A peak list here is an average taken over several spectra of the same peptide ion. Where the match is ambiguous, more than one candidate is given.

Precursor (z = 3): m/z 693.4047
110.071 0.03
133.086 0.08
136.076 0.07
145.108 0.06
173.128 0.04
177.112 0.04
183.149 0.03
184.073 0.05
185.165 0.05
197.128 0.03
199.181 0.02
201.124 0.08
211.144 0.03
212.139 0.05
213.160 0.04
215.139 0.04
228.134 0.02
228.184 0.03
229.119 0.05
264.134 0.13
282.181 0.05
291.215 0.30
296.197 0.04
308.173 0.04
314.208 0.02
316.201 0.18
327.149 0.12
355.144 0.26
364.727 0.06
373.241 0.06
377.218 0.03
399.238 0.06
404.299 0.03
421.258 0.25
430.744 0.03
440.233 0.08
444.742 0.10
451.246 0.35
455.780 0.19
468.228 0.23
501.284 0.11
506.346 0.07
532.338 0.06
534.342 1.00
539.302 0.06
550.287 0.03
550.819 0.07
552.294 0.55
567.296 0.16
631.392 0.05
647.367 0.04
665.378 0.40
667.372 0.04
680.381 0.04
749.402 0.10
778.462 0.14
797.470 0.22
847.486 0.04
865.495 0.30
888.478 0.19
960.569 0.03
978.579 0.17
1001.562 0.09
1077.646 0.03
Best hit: [iTRAQ4plex]-YLIPPC[Carbamidomethyl]LVLSLLTC[Carbamidomethyl]K[iTRAQ4plex]
Estimated confidence: confident
Mods: an iTRAQ 4-plex tag on the N-terminus, carbamidomethylation on C6, carbamidomethylation on C14 and an iTRAQ 4-plex tag on K15; Calculated mass: 2077.1923 Da; Explained intensity: 71%; Cleavages seen: 13 of 14; Protein match: ER lumen protein-retaining receptor (ERD2, Q76NM1); Residues: 100-114
Marked peaks: 534.342 (b3), 552.294 (y3), 665.378 (y4), 451.246 (y2), 865.495 (y6), 291.215 (y1), 355.144 (PPC[Carbamidomethyl] internal), 421.258 (b2), 468.228 (IPPC[Carbamidomethyl] internal), 888.478 (b6), 978.579 (y7), 567.296 (PPC[Carbamidomethyl]LV internal), 778.462 (y5), 1001.562 (b7), 201.124 (LS internal), 506.346 (a3), 136.076 (Imm-Y), 145.108 (whole tag), 631.392 (b4), 185.165 (LV-CO internal), 647.367 (y4-H2O), 173.128 (LS-CO internal), 308.173 (b1), 213.160 (LV internal), 847.486 (y6-H2O), 667.372 (y10-NH3^2+), 296.197 (LSL-H2O internal), 680.381 (PPC[Carbamidomethyl]LVL internal), 215.139 (LT internal), 183.149 (IP-CO internal), 1077.646 (y8), 960.569 (y7-H2O), 211.144 (IP internal), 197.128 (LT-H2O internal), 314.208 (LSL internal)

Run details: Sampled organism(s): Plasmodium falciparum. Fragmentation | HCD.